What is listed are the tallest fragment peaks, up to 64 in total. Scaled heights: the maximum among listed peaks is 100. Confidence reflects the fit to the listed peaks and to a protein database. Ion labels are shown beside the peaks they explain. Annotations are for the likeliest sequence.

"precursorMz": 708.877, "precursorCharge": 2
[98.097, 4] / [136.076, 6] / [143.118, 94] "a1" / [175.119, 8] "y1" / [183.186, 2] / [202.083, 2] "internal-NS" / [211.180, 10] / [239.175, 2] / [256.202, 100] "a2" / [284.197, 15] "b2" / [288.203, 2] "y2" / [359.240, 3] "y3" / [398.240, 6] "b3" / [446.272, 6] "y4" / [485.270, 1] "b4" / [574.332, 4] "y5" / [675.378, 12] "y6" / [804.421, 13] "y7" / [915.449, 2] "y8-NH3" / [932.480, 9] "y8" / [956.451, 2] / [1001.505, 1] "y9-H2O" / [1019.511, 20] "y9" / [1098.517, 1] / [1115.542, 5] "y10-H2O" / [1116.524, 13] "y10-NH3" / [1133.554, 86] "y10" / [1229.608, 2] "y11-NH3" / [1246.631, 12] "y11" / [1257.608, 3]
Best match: [+57.0215]-LINSQETQSAIR [possible, 60%]
Precursor neutral mass: 1415.739 Da

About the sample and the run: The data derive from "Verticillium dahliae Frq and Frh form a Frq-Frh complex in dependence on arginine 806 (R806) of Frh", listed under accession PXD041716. Sample origin: Verticillium dahliae JR2. Conditions of this sample: strain: JR2; material: mycelium; medium: simulated xylem medium; time: 2 days; extract: GFP pull-down eluate. The digesting enzyme was trypsin. The instrument in this experiment was Q Exactive HF. Multiply charged fragments may be listed at their singly charged m/z, since the data were charge-deconvoluted.